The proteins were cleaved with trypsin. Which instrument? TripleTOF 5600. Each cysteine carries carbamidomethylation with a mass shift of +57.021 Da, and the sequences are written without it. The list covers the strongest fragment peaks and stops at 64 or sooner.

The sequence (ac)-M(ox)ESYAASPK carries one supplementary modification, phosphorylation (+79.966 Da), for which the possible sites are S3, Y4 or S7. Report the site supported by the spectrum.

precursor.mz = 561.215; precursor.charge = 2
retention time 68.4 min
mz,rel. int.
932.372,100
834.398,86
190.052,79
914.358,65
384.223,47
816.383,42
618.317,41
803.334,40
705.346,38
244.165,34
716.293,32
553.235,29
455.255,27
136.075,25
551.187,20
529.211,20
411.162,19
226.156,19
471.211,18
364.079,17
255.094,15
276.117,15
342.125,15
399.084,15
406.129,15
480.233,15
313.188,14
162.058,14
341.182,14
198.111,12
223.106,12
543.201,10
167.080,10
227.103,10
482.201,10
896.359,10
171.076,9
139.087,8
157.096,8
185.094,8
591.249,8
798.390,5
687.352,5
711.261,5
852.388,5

The site is S7: (ac)-M(ox)ESYAAS(ph)PK. Looking at y3+ at 411.162, y4+ at 482.201 and y5+ at 553.235, the match is with S7, not with Y4. The assignment to S7 agrees with y3+ at 411.162, y5+ at 553.235 and y6+ at 716.293, while the assignment to S3 does not.

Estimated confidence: very high
Interpreted peaks:
  932.372 y8+
  834.398 y8-H3PO4+
  190.052 b1+
  914.358 y8-H2O+
  384.223 y4-H3PO4+
  618.317 y6-H3PO4+
  803.334 y7+
  705.346 y7-H3PO4+
  244.165 y2+
  716.293 y6+
  553.235 y5+
  455.255 y5-H3PO4+
  136.075 imm. Y
  529.211 p-CH4SO++
  411.162 y3+
  226.156 y2-H2O+
  342.125 b3-CH4SO+
  406.129 b3+
  313.188 y3-H3PO4+
  162.058 a1+
  482.201 y4+
  711.261 b6+